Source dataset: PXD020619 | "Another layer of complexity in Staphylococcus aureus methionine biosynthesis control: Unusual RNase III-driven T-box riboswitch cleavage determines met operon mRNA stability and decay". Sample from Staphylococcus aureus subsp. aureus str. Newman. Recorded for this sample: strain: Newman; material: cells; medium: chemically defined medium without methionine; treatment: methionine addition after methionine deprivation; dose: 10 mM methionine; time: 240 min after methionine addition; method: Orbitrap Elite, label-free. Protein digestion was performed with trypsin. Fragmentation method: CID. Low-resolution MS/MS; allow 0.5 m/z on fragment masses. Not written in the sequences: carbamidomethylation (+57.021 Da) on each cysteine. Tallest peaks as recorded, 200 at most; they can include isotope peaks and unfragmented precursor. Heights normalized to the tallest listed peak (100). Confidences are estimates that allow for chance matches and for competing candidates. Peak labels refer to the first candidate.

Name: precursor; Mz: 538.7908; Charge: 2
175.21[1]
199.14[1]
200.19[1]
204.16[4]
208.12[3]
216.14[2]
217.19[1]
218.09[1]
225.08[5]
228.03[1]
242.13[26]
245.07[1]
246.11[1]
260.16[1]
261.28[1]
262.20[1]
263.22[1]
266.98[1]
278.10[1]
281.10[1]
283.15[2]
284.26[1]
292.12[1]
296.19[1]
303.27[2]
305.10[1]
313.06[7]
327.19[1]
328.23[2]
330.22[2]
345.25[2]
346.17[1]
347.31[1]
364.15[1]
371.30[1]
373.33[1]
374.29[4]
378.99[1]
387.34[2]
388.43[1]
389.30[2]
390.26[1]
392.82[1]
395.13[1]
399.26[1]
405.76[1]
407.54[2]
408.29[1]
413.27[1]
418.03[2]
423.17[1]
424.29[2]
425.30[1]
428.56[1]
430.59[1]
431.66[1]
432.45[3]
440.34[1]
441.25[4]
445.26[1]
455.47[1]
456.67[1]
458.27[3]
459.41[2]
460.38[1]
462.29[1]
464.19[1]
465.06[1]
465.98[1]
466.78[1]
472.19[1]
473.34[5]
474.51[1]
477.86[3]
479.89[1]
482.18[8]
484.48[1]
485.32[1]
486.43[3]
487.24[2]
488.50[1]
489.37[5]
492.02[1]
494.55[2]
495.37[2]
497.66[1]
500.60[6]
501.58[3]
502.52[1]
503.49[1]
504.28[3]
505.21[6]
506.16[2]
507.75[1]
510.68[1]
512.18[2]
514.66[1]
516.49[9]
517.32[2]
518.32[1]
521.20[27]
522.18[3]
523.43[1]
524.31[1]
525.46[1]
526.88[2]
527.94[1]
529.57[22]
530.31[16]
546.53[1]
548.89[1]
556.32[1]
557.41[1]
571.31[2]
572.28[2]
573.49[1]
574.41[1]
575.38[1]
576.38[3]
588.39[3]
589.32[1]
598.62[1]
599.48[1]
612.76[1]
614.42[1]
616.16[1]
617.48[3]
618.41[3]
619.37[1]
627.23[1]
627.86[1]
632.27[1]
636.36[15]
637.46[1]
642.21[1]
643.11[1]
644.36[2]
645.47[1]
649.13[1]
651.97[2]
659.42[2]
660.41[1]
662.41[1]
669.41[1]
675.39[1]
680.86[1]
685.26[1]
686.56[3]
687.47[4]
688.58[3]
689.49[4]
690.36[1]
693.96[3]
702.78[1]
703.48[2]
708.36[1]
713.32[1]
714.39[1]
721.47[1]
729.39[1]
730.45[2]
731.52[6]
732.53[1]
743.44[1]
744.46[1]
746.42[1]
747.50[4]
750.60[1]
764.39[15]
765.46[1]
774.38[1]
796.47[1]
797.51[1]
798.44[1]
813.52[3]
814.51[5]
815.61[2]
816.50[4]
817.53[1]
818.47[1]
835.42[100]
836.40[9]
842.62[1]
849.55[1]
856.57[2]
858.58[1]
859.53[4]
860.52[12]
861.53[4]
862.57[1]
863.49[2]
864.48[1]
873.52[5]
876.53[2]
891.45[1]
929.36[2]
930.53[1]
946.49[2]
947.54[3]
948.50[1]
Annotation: -
Top hit: unidentified
Precursor neutral mass: 1075.567 Da